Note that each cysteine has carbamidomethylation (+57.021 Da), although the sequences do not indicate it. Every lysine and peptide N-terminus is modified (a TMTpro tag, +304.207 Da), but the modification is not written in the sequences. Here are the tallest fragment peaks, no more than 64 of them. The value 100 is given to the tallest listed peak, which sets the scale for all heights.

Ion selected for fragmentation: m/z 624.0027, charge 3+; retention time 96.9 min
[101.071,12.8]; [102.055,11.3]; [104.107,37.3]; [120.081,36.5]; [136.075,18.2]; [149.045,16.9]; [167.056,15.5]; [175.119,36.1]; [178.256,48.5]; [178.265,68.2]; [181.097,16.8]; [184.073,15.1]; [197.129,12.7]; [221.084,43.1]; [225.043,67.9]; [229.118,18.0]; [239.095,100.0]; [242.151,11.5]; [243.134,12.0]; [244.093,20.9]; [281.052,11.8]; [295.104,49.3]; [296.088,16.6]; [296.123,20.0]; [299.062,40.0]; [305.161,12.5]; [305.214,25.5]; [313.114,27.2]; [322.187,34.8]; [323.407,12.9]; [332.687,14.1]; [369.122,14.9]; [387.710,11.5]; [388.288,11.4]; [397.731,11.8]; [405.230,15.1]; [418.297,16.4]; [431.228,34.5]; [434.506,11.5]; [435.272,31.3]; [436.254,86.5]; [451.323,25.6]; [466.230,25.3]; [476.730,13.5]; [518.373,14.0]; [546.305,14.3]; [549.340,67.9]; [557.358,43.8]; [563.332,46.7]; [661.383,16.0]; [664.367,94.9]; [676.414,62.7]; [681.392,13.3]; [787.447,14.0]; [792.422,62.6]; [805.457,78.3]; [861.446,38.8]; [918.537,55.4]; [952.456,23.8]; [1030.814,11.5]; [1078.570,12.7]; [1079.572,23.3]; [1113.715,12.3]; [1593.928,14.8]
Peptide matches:
1) MLDQCLELQLFR [99%]
Modified residues: only the fixed ones | Monoisotopic mass: 1868.9813 Da | Precursor mass error: +2.6 ppm | Intensity explained: 46% | Backbone bonds with an ion: 11 of 11 | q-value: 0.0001 | Source protein: Spectrin alpha chain, erythrocytic 1 (Spta1, P08032) | Organism: Mus musculus | Neutral mass: 1868.986 Da
Identified fragments: 175.119 = y1, 322.187 = y2, 435.272 = y3, 563.332 = y4, 676.414 = y5, 805.457 = y6, 918.537 = y7, 1078.570 = y8, 436.254 = b1, 549.340 = b2, 664.367 = b3, 792.422 = b4, 952.456 = b5, 305.161 = y2-NH3, 546.305 = y4-NH3, 787.447 = y6-H2O, 229.118 = internal LD, 242.151 = internal LQ, 243.134 = internal LE, 244.093 = internal DQ, 101.071 = immonium Q, 102.055 = immonium E, 120.081 = immonium F, 305.214 = tag ion

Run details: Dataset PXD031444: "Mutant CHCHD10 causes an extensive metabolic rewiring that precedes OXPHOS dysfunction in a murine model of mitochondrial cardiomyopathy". The sample was obtained from Mus musculus. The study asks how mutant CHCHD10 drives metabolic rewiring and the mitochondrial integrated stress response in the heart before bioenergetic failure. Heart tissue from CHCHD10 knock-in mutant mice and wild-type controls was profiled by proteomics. Sample details: material: heart. Proteolysis was carried out with trypsin. Fragmentation: HCD; instrument: Orbitrap Fusion Lumos.